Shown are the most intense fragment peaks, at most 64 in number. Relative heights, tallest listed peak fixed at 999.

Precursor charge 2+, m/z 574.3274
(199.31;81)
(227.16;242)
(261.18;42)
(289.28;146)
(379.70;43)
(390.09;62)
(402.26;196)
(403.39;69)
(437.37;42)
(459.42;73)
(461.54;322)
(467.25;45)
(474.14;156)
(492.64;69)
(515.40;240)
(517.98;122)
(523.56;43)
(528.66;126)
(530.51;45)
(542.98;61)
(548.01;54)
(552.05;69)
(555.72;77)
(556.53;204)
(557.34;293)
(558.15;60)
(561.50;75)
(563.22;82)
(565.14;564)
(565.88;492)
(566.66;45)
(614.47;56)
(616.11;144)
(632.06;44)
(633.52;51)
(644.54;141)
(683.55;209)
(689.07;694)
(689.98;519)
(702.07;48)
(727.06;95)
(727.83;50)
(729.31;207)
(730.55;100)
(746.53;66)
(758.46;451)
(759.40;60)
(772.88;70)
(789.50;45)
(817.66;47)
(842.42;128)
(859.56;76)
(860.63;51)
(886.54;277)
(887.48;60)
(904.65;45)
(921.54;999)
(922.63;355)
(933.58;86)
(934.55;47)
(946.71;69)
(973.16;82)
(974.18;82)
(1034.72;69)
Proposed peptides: {"ILYNELLNR": "firm"}
Modifications: none; Molecular formula: C52H86N14O15; Calculated monoisotopic mass: 1146.6397 Da; Error: +0.5 ppm; Measured neutral mass: 1146.640 Da
What each peak is:
y2: 289.28
y3: 402.26
y4: 515.40
y5: 644.54
y6: 758.46
y7: 921.54
y7 2+: 461.54
y8: 1034.72
y8 2+: 517.98
b2: 227.16
b5: 633.52
b6: 746.53
b7: 859.56
b7-NH3: 842.42
a2: 199.31
p-H2O 2+: 565.14
y3 isotope: 403.39
y6 isotope: 759.40
b7 isotope: 860.63
y7 isotope: 922.63

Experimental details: Enzyme used for proteolysis: trypsin. Fragment ions were generated by CID. Low-resolution MS/MS; allow 0.5 m/z on fragment masses.